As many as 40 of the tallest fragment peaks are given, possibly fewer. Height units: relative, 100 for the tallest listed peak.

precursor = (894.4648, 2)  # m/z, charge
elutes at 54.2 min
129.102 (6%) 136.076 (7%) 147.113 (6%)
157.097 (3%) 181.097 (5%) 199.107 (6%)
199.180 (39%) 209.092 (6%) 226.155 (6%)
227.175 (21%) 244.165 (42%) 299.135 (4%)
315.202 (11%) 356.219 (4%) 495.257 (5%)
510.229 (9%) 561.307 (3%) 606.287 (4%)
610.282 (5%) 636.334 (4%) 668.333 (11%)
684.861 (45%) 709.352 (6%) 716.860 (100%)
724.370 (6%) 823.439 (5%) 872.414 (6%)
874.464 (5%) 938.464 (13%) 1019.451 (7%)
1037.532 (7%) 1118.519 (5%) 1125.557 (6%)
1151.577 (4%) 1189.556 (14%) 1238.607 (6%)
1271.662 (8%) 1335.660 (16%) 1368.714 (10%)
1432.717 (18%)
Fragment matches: 147.113 y(1) +K | 244.165 y(2) +P | 315.202 y(3) +A | 561.307 y(5) +M(+15.99)V | 724.370 y(6) +Y | 823.439 y(7) +V | 938.464 y(8) +D | 1037.532 y(9) +V | 1151.577 y(10) +N | 1238.607 y(11) +S | 1335.660 y(12) +P | 668.333 y(12)^2 | 1432.717 y(13) +P | 716.860 y(13)^2 | 227.175 b(2) +LI | 356.219 b(3) +E | 129.102 y(1)-18 | 226.155 y(2)-18 | 874.464 y(8)-64 | 1271.662 y(12)-64 | 636.334 y(12)-64^2 | 1368.714 y(13)-64 | 684.861 y(13)-64^2 | 199.180 a(2) | 299.135 internal PSN | 495.257 internal PPSNV | 610.282 internal PPSNVD | 136.076 imm(Y)
Matches: {"LIEPPSNVDVYM(+15.99)VAPK": "99%"}
Error: -1.4 ppm
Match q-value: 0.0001
Order not shown by the fragments: M12-V13

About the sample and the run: Digestion of the proteins employed trypsin. Fragmentation: HCD; instrument: Orbitrap Exploris 480.